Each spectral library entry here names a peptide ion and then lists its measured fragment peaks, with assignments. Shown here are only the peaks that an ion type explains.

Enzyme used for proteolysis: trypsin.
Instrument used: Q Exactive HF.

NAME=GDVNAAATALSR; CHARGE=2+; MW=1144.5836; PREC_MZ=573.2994
               peak_mz relative abundance [%]                    Ion
               689.391                    100                     y7
               618.355                     80                     y6
               760.429                     52                     y8
               874.472                     49                     y9
               547.318                     40                     y5
               175.118                     38                     y1
               214.118                     17                int. VN
               157.133                     17             int. AL-CO
               173.128                     14             int. LS-CO
               158.092                     14                 y1-NH3
               185.128                     13                int. AL
               446.270                     13                     y4
               272.122                     13                     b3
               186.087                     11                int. NA
               857.443                     11                 y9-NH3
               457.202                     10                     b5
               262.150                     10                     y2
               201.123                      9                int. LS
               440.176                      9                 b5-NH3
               375.234                      8                     y3
               257.123                      7               int. NAA
               244.128                      7                     a3
               285.156                      6               int. VNA
               369.139                      6                 b4-NH3
               173.055                      4                     b2
               315.165                      4              int. AAAT
               600.343                      4                 y6-H2O
               386.165                      4                     b4
               368.156                      3                 b4-H2O
$$$$
How sure: confident, 99%

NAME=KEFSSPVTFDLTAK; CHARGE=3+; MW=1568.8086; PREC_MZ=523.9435
               peak_mz relative abundance [%]                    Ion
               579.276                    100                     b5
               795.422                     99                     y7
               120.081                     93                  Imm-F
               561.265                     67                 b5-H2O
               694.375                     41                     y6
               547.307                     39                     y5
               129.102                     34                 y1-H2O
               221.128                     27             int. TF-CO
               432.281                     26                     y4
               364.149                     25               int. EFS
               147.113                     24                     y1
               319.196                     22                     y3
               775.394                     17                     b7
               169.133                     17             int. PV-CO
               201.123                     16                 y2-NH3
               249.123                     15                int. TF
               130.086                     14                 y1-NH3
               218.149                     13                     y2
               197.128                     11                int. PV
               474.232                     11                 b4-H2O
               298.175                     10               int. PVT
               215.139                     10                int. LT
               263.102                     10                int. FD
               102.055                     10                  Imm-E
               229.118                     10                int. DL
               235.107                      9                int. FS
               329.663                      6               b6-H2O²⁺
               560.271                      5             int. PVTFD
               240.133                      5                 b2-H2O
               777.409                      5                 y7-H2O
               338.668                      5                   b6²⁺
               258.144                      5                     b2
               438.726                      5                   b8²⁺
$$$$
How sure: confident, 99%

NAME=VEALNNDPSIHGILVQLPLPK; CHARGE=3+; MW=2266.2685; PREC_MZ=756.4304
               peak_mz relative abundance [%]                    Ion
               229.118                    100                     b2
               244.165                     73                     y2
               201.123                     73                     a2
               300.155                     65                     b3
               454.301                     37                     y4
               242.150                     36                int. QL
               129.102                     26                 y1-H2O
               928.017                     20                  y17²⁺
               907.595                     13                     y8
               157.133                     13             int. AL-CO
               147.113                     12                     y1
               211.143                     11                int. LP
               183.149                     11             int. LP-CO
              1077.697                     11                    y10
               185.129                     10                int. AL
              1215.761                     10                y11 13C
               228.133                     10                int. LN
              1214.759                     10                    y11
               299.172                     10               int. ALN
               201.087                     10                int. EA
               813.979                      9                  y15²⁺
               607.885                      8                  y11²⁺
               226.155                      8                 y2-H2O
              1020.090                      8                  y19²⁺
               314.170                      7               int. EAL
               101.071                      7                  Imm-Q
$$$$
How sure: confident, 99%

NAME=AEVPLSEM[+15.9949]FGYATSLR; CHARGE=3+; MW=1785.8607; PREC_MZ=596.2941
               peak_mz relative abundance [%]                    Ion
               120.081                    100                  Imm-F
               201.087                     92                     b2
               175.119                     62                     y1
               547.318                     41                     y5
               767.403                     36                     y7
               136.075                     36                  Imm-Y
               173.092                     33                     a2
               183.149                     31             int. PL-CO
               476.281                     26                     y4
               710.380                     22                     y6
               744.363                     20                  y13²⁺
               914.472                     20                     y8
               173.128                     18             int. LS-CO
               201.122                     18                int. LS
               211.144                     17                int. PL
               300.155                     15                     b3
              1213.580                     14              y11-CH4SO
               375.234                     11                     y3
               102.055                     11                  Imm-E
               158.092                     10                 y1-NH3
               288.202                     10                     y2
              1061.504                     10                     y9
               574.253                     10   int. PLSEM[+15.9949]
              1277.575                     10                    y11
               235.107                      9                int. YA
               364.117                      8     int. SEM[+15.9949]
               712.363                      8            y13-CH4SO²⁺
               183.112                      8            int. LS-H2O
               298.174                      7               int. PLS
               169.133                      7             int. VP-CO
               197.128                      7                int. VP
$$$$
How sure: confident, 99%